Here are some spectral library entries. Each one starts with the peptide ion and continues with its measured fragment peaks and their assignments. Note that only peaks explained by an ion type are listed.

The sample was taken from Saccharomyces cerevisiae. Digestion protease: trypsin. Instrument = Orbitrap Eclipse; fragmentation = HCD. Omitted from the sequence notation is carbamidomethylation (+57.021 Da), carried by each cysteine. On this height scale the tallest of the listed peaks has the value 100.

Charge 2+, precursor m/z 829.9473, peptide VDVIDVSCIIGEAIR
175.1198 16 y1
185.1660 7 internal VI-CO
187.1088 10 a2
213.1612 5 internal VI
215.1039 28 b2
229.1201 3 internal ID
282.1464 2 internal IGE-H2O
286.1776 5 a3
288.2054 3 y2
300.1575 2 internal IGE
314.1728 45 b3
328.1884 13 internal DVI
359.2418 12 y3
361.1546 3 internal SCI
399.2625 3 a4
413.2424 3 internal IIGE
427.2562 5 b4
443.2160 12 internal DVID
488.2843 4 y4
514.2873 3 a5
524.2728 4 b5-H2O
542.2845 16 b5
545.3068 31 y5
641.3535 6 b6
658.3907 23 y6
771.4741 15 y7
931.5060 29 y8
1018.5371 100 y9
1117.6063 29 y10
1214.6293 3 y11-H2O
1215.6195 4 y11-NH3
1232.6346 94 y11
1345.7183 30 y12
1444.7919 3 y13
Posterior probability: 0.99

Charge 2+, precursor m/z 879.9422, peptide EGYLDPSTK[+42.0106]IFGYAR
169.0612 3 b2-H2O
175.1195 3 y1
185.0925 1 internal PS
187.0717 5 b2
193.0974 2 internal GY-CO
221.0930 1 internal GY
229.1190 2 internal LD
246.1564 3 y2
249.1603 3 internal YL-CO
277.1558 2 internal YL
322.1408 2 a3
332.1250 5 b3-H2O
334.1772 1 internal GYL
350.1354 17 b3
392.1827 4 internal YLD
409.2203 1 y3
445.2093 3 b4-H2O
449.2054 1 internal GYLD
456.2462 3 internal PSTK[+42.0106]
466.2418 9 y4
560.2365 2 b5-H2O
569.3304 2 internal PSTK[+42.0106]I
578.2472 3 b5
591.3205 11 y10(2+)
613.3104 13 y5
726.3949 9 y6
762.3387 1 b7
896.5002 8 y7
997.5483 7 y8
1084.5800 10 y9
1163.6208 2 y10-H2O
1164.6165 3 y10-NH3
1181.6328 100 y10
1278.6512 1 y11-H2O
1296.6625 26 y11
1409.7485 7 y12
Posterior probability: 0.99